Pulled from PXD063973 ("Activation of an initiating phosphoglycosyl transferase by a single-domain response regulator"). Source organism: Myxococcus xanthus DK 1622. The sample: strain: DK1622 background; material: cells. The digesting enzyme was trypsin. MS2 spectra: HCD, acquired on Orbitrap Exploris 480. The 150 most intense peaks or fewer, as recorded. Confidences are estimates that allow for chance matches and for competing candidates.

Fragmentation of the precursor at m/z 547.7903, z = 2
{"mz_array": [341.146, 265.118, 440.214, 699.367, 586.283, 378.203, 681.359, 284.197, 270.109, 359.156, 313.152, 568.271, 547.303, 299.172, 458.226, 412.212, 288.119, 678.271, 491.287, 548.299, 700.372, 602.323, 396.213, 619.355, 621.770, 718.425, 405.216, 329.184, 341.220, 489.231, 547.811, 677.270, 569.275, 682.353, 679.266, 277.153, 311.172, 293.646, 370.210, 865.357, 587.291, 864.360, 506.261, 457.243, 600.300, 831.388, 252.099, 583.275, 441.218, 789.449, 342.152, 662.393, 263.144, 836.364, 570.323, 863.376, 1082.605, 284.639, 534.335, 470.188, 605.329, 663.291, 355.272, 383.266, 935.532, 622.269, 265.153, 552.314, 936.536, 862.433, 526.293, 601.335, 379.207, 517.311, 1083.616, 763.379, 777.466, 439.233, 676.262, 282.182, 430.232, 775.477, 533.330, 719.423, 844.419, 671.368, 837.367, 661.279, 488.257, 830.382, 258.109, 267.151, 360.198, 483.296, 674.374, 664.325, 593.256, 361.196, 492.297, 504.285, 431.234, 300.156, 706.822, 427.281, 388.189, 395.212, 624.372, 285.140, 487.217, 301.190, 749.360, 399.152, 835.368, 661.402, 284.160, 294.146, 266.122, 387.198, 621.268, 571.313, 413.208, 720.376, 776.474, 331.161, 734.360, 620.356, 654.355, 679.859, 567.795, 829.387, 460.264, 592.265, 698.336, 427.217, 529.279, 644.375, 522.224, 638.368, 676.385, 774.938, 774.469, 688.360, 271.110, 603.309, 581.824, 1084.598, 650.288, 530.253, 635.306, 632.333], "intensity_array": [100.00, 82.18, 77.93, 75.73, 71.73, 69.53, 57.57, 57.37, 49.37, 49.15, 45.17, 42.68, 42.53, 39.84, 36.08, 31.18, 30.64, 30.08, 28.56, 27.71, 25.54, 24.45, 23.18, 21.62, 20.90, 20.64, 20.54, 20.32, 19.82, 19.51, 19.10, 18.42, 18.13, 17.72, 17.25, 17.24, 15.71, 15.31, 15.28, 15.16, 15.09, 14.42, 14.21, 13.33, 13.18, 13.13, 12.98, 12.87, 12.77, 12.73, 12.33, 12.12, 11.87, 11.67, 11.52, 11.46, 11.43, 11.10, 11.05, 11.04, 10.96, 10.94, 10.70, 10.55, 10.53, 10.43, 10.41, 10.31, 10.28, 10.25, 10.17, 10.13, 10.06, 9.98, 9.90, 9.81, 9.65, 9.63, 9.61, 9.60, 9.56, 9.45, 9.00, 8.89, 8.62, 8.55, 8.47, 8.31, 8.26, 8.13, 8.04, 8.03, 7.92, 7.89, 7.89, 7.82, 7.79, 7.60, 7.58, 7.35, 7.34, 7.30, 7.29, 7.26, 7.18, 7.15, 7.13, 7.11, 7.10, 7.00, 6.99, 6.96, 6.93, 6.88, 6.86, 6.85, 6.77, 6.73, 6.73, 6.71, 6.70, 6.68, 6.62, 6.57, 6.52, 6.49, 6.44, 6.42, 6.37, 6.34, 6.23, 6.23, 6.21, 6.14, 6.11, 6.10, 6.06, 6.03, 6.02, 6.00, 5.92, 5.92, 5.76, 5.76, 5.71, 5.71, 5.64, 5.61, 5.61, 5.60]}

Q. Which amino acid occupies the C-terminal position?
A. Leucine or isoleucine [L/I].

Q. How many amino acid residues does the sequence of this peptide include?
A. Residues: 10.

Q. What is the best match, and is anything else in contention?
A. ESAAVQIYTL - 99%

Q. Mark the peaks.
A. 265.118 internal YT; 266.122 internal YT M+1; 270.109 b3-18; 271.110 b3-18 M+1; 277.153 internal IY; 288.119 b3; 299.172 internal AVQ; 329.184 internal SAAV; 331.161 a4; 341.146 b4-18; 341.220 internal VQI; 342.152 b4-18 M+1; 359.156 b4; 370.210 internal AAVQ; 378.203 y3-18; 379.207 y3-18 M+1; 396.213 y3; 405.216 internal QIY; 430.232 a5; 440.214 b5-18; 441.218 b5-18 M+1; 458.226 b5; 491.287 y4-18; 504.285 internal VQIY; 506.261 internal QIYT; 568.271 b6-18; 569.275 b6-18 M+1; 586.283 b6; 587.291 b6 M+1; 671.368 a7; 681.359 b7-18; 699.367 b7; 700.372 b7 M+1; 789.449 y7-18; 844.419 b8-18; 862.433 b8